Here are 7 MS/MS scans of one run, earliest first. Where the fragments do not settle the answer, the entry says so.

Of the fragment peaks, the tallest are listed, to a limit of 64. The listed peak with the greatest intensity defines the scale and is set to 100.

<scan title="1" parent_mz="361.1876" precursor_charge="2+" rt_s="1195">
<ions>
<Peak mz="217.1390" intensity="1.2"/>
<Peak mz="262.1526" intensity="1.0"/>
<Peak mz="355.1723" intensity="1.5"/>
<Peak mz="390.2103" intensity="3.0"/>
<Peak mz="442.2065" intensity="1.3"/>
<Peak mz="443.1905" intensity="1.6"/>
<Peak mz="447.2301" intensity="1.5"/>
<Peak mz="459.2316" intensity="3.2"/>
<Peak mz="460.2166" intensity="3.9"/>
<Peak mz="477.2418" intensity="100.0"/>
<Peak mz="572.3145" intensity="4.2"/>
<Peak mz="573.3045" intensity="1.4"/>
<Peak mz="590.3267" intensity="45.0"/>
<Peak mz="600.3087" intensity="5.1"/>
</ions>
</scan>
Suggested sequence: MLGGRTS
Assignment confidence: more likely than not
Interpreted peaks: 477.2418 -> y(5) | 590.3267 -> y(6) | 572.3145 -> y(6)-H2O | 460.2166 -> y(5)-NH3 | 459.2316 -> y(5)-H2O | 573.3045 -> y(6)-NH3 | 217.1390 -> a(2)

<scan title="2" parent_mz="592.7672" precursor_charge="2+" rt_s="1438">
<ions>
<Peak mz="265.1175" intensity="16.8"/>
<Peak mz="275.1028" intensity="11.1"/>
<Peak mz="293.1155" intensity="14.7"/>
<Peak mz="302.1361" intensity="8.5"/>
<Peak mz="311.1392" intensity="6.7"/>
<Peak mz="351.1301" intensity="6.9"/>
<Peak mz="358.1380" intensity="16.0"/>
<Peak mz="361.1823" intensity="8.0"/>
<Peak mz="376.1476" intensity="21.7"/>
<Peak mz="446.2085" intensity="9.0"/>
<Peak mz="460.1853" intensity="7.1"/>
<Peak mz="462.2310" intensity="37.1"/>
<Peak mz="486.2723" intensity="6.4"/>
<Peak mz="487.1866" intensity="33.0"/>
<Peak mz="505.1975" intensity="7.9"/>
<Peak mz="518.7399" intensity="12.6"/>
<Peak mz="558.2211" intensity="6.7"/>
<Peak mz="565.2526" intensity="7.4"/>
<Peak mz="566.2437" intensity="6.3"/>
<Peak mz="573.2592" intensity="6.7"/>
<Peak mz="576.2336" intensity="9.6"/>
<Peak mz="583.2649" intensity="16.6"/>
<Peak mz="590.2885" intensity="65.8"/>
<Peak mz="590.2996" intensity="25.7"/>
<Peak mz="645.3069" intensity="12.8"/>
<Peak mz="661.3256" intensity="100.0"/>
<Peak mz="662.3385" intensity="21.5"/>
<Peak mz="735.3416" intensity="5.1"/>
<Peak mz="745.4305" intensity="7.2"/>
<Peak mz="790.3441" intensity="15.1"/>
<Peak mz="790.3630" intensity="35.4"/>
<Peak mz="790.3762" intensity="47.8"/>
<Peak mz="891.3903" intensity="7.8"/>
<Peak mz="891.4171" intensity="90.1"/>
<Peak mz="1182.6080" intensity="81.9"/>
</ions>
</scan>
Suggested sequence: EYTEAQTDAR via the M+1 peak
Assignment confidence: almost certain
Interpreted peaks: 661.3256 -> y(6) | 891.4171 -> y(8) | 590.2885 -> y(5) | 462.2310 -> y(4) | 790.3630 -> y(7) | 376.1476 -> b(3)-H2O | 265.1175 -> a(2) | 583.2649 -> prec-H2O^2 | 293.1155 -> b(2) | 518.7399 -> y(9)-H2O^2 | 275.1028 -> b(2)-H2O | 576.2336 -> b(5)-H2O | 446.2085 -> y(8)^2 | 302.1361 -> internal TEA | 361.1823 -> y(3) | 505.1975 -> b(4)-H2O | 573.2592 -> y(5)-NH3

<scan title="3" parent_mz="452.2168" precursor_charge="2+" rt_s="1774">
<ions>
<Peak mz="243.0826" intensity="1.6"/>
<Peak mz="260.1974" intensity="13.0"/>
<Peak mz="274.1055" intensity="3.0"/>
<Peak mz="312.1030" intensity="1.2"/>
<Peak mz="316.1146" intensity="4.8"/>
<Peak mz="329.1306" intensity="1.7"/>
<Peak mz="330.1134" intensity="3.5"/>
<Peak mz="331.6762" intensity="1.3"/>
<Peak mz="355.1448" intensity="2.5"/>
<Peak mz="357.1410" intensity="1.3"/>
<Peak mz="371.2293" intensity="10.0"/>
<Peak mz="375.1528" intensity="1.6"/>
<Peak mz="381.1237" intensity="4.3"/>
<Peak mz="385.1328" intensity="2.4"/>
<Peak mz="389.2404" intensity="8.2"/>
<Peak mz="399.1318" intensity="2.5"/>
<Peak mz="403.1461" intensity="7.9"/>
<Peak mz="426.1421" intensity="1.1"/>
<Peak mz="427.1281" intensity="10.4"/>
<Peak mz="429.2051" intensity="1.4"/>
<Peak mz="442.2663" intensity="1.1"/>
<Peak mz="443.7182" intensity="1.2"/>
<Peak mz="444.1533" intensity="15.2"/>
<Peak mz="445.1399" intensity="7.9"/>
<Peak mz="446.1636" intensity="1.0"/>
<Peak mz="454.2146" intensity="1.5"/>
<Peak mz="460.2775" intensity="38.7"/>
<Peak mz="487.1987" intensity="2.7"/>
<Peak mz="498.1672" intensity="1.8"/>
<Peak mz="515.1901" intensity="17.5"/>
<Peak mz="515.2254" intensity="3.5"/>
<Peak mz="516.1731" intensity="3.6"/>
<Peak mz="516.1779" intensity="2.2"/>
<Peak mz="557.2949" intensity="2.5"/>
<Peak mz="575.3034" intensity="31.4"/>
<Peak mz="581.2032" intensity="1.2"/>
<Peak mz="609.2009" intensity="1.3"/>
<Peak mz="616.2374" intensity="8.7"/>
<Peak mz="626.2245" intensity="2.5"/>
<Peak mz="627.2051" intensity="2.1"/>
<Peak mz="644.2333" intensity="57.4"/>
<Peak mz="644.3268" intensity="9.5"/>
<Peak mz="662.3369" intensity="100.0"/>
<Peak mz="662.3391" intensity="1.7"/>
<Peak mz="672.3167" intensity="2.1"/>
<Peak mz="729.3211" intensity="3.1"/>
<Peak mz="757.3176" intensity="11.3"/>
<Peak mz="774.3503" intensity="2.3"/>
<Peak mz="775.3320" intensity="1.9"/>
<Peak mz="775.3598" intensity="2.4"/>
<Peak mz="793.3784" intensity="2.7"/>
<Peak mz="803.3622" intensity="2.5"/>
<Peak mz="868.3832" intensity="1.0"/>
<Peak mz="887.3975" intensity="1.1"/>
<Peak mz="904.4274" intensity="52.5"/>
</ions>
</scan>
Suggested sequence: not identified

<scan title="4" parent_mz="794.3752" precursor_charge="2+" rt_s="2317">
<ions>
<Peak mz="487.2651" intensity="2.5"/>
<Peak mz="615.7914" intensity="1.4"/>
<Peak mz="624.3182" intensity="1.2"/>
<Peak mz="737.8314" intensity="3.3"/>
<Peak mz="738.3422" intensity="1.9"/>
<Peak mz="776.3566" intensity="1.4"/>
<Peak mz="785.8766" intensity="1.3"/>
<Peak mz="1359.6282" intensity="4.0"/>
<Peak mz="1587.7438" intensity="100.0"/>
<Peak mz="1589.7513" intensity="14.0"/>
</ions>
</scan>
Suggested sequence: LN[Deamidated]EYGGTIDHPGGTR
Assignment confidence: highly likely
Interpreted peaks: 1587.7438 -> prec | 1359.6282 -> y(13) | 737.8314 -> y(14)^2 | 487.2651 -> y(5) | 615.7914 -> y(12)^2 | 624.3182 -> y(6)

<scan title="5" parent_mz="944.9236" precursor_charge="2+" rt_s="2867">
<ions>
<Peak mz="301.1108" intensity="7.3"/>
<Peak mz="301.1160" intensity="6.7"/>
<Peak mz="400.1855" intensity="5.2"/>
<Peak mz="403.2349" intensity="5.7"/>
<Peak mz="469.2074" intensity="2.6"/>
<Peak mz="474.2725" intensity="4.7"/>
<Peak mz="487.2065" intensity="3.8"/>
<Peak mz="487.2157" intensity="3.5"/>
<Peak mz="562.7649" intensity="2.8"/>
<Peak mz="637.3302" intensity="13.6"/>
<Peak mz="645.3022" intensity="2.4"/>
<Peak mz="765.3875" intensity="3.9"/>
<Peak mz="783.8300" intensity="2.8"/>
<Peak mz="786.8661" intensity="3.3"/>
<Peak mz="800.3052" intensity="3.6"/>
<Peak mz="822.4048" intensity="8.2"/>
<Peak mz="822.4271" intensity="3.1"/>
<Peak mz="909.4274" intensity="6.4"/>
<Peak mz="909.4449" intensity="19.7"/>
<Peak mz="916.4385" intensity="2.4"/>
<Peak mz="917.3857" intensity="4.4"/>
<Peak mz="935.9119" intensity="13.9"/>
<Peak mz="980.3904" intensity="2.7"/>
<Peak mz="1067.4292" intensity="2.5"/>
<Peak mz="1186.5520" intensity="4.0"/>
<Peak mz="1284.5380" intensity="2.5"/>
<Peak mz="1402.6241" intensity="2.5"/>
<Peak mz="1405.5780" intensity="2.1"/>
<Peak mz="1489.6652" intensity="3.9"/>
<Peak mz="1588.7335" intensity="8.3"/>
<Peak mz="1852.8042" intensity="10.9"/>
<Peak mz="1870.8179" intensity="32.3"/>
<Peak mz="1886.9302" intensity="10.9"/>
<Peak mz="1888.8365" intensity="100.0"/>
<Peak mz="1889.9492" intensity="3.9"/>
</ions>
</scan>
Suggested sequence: N[Deamidated]GQVSTDNYSGQYALDR
Assignment confidence: highly likely
Interpreted peaks: 1888.8365 -> prec | 909.4449 -> y(8) | 935.9119 -> prec-H2O^2 | 637.3302 -> y(5) | 1588.7335 -> y(14) | 822.4048 -> y(7) | 301.1160 -> b(3) | 403.2349 -> y(3) | 400.1855 -> b(4) | 474.2725 -> y(4) | 1186.5520 -> y(10) | 765.3875 -> y(6) | 1489.6652 -> y(13) | 800.3052 -> b(8)-NH3 | 487.2157 -> b(5) | 980.3904 -> b(9) | 469.2074 -> b(5)-H2O | 1284.5380 -> y(11)-NH3 | 1067.4292 -> b(10) | 1402.6241 -> y(12)

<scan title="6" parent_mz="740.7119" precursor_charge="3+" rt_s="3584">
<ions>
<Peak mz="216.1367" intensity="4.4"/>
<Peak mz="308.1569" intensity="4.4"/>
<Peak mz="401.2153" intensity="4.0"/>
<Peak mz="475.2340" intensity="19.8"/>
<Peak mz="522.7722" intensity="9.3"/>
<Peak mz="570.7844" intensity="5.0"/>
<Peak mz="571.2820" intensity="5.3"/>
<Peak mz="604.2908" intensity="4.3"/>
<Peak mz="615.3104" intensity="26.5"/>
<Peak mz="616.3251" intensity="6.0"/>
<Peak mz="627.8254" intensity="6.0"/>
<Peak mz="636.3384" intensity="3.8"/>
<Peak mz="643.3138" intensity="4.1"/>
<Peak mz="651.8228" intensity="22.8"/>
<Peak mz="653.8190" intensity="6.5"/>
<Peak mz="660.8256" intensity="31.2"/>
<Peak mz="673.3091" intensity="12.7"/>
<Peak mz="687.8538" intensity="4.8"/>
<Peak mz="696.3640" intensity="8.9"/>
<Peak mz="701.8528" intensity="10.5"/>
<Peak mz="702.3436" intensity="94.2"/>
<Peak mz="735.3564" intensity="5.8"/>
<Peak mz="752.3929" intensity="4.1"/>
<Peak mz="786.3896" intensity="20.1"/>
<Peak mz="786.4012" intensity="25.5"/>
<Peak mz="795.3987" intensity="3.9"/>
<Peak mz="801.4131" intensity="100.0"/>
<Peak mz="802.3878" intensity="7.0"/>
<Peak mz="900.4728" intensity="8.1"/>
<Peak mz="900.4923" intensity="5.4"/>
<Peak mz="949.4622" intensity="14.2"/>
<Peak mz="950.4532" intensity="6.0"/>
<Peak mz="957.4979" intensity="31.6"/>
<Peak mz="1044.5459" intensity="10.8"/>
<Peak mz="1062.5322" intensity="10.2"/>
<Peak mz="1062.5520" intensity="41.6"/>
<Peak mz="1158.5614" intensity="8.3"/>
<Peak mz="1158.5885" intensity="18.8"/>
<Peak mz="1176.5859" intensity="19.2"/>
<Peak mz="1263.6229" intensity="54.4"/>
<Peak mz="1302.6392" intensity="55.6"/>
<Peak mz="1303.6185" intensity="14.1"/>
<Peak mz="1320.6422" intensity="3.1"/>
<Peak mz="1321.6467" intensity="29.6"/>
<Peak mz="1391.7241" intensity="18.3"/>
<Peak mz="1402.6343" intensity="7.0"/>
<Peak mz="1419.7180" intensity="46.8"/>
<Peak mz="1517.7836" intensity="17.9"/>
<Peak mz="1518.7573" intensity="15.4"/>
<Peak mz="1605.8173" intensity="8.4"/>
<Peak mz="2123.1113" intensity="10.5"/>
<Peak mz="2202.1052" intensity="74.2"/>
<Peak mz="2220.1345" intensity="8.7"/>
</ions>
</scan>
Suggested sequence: K[Carbamidomethyl]AATDEIYINSGVVSPDEVR
Assignment confidence: about even
Competing matches: KAATD[Carbamidomethyl]EIYINSGVVSPDEVR (less likely); KAATDE[Carbamidomethyl]IYINSGVVSPDEVR (less likely)
These differ only in where the modification sits.
Interpreted peaks, assuming the first: 801.4131 -> y(7) | 702.3436 -> y(6) | 1302.6392 -> b(12)-H2O | 1263.6229 -> b(11) | 1419.7180 -> b(13) | 1062.5520 -> b(9) | 957.4979 -> y(9) | 660.8256 -> b(12)^2 | 615.3104 -> y(5) | 786.4012 -> b(7) | 651.8228 -> b(12)-H2O^2 | 475.2340 -> b(8)^2 | 1176.5859 -> b(10) | 1158.5885 -> b(10)-H2O | 1391.7241 -> a(13) | 1518.7573 -> b(14) | 949.4622 -> b(8) | 1303.6185 -> b(12)-NH3 | 673.3091 -> b(6) | 1044.5459 -> y(10) | 701.8528 -> b(13)-NH3^2 | 522.7722 -> y(10)^2 | 1605.8173 -> b(15) | 1158.5614 -> y(11) | 900.4728 -> y(8) | 627.8254 -> y(12)-NH3^2 | 571.2820 -> y(11)-NH3^2 | 570.7844 -> y(11)-H2O^2 | 308.1569 -> y(5)^2 | 401.2153 -> y(7)^2 | 636.3384 -> y(12)^2 | 1320.6422 -> b(12)

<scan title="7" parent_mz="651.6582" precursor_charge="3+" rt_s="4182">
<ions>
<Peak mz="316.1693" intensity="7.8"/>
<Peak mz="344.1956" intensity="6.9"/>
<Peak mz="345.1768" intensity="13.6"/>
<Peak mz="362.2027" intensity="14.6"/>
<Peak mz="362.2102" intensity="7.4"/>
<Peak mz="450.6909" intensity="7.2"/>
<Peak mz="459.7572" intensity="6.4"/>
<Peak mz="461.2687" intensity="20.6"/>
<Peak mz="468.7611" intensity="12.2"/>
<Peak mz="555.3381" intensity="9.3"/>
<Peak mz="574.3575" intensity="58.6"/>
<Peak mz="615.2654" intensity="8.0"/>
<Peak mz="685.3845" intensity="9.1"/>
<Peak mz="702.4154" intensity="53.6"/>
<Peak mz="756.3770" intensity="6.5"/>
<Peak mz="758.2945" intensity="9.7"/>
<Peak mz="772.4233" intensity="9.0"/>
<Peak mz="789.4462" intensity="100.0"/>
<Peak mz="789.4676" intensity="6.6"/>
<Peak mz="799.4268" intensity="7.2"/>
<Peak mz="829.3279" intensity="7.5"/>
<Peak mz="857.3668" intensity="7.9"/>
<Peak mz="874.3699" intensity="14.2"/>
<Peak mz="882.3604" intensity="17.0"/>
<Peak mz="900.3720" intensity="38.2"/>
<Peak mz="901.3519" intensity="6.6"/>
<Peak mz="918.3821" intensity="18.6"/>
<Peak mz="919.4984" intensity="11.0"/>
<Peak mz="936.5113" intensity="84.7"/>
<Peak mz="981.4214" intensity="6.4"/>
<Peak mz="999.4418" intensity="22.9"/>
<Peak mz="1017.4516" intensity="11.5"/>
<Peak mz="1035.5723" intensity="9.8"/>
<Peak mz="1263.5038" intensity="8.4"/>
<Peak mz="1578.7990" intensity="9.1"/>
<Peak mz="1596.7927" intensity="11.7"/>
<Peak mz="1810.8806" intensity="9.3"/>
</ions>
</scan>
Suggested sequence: AAVDGSTDGGSVFSQLVQSK
Assignment confidence: highly likely
Interpreted peaks: 789.4462 -> y(7) | 936.5113 -> y(8) | 574.3575 -> y(5) | 702.4154 -> y(6) | 900.3720 -> b(11)-H2O | 999.4418 -> b(12)-H2O | 461.2687 -> y(4) | 918.3821 -> b(11) | 362.2027 -> y(3) | 345.1768 -> y(3)-NH3 | 468.7611 -> y(8)^2 | 1596.7927 -> y(16) | 1017.4516 -> b(12) | 919.4984 -> y(8)-NH3 | 1035.5723 -> y(9) | 1810.8806 -> y(18) | 1578.7990 -> y(16)-H2O | 685.3845 -> y(6)-NH3 | 772.4233 -> y(7)-NH3 | 344.1956 -> y(3)-H2O | 459.7572 -> y(8)-H2O^2

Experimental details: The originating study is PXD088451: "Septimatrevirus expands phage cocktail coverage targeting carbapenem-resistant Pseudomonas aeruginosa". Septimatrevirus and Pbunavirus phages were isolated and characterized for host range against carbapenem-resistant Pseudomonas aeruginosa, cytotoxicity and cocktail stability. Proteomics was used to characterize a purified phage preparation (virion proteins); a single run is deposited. The digesting enzyme was trypsin. The data come from timsTOF HT.